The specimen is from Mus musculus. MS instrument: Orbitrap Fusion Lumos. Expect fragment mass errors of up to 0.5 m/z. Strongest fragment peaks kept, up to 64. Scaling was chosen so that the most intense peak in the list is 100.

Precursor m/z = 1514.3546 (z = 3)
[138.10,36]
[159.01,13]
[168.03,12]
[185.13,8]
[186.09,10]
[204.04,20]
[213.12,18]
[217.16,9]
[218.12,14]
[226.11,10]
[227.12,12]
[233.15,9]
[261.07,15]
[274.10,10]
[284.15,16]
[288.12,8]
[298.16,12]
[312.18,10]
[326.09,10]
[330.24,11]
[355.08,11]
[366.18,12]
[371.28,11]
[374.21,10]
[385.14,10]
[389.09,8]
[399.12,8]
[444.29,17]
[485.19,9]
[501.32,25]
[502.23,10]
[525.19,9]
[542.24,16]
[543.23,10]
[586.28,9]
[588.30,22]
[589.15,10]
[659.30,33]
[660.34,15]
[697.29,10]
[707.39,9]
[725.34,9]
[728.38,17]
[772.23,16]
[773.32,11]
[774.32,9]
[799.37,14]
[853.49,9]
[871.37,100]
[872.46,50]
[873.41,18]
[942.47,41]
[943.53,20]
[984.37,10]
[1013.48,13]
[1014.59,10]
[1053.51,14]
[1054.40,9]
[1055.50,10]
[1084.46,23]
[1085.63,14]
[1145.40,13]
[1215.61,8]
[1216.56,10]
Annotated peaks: none
Top hit: no peptide assigned
Precursor neutral mass: 4540.042 Da